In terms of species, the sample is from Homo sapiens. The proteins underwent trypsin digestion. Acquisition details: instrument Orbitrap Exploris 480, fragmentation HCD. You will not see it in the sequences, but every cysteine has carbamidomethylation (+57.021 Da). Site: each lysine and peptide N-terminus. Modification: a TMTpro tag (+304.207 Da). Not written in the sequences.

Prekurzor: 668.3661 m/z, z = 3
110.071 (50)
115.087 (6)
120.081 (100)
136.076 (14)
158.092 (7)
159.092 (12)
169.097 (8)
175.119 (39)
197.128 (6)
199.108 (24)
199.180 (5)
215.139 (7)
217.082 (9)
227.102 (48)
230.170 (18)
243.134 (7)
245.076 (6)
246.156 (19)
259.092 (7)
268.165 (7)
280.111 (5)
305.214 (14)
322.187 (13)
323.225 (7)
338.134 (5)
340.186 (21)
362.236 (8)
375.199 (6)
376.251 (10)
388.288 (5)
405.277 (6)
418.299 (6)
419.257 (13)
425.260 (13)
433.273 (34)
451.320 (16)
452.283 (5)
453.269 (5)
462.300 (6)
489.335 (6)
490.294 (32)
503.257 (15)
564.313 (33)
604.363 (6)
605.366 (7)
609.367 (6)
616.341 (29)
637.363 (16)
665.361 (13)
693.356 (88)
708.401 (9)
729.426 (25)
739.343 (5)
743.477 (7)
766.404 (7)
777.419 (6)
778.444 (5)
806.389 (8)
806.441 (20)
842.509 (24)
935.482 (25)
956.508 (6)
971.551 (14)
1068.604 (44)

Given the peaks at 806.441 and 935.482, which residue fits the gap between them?
Delta = 129.041; match: glutamate (E) (residue mass 129.043).

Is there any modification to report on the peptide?
None.

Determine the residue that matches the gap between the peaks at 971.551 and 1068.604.
Peak-to-peak difference 97.053; matches proline (P), residue mass 97.053.

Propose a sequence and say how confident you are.
GAMELEPELLLQEAR
ID confidence: very high, 99%

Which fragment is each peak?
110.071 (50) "?"
115.087 (6) "?"
120.081 (100) "?"
136.076 (14) "?"
158.092 (7) "y1-NH3"
159.092 (12) "?"
169.097 (8) "?"
175.119 (39) "y1"
197.128 (6) "?"
199.108 (24) "int. EP-CO"
199.180 (5) "?"
215.139 (7) "int. EL-CO"
217.082 (9) "?"
227.102 (48) "int. EP"
230.170 (18) "?"
243.134 (7) "int. EL"
245.076 (6) "?"
246.156 (19) "y2"
259.092 (7) "?"
268.165 (7) "?"
280.111 (5) "?"
305.214 (14) "cleaved tag"
322.187 (13) "?"
323.225 (7) "?"
338.134 (5) "?"
340.186 (21) "int. LEP"
362.236 (8) "b1"
375.199 (6) "y3"
376.251 (10) "?"
388.288 (5) "?"
405.277 (6) "a2"
418.299 (6) "?"
419.257 (13) "?"
425.260 (13) "?"
433.273 (34) "b2"
451.320 (16) "?"
452.283 (5) "?"
453.269 (5) "int. PELL"
462.300 (6) "?"
489.335 (6) "?"
490.294 (32) "?"
503.257 (15) "y4"
564.313 (33) "b3"
604.363 (6) "?"
605.366 (7) "?"
609.367 (6) "?"
616.341 (29) "y5"
637.363 (16) "?"
665.361 (13) "a4"
693.356 (88) "b4"
708.401 (9) "?"
729.426 (25) "y6"
739.343 (5) "?"
743.477 (7) "?"
766.404 (7) "?"
777.419 (6) "?"
778.444 (5) "a5"
806.389 (8) "?"
806.441 (20) "b5"
842.509 (24) "y7"
935.482 (25) "b6"
956.508 (6) "?"
971.551 (14) "y8"
1068.604 (44) "y9"

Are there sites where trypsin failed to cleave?
None present.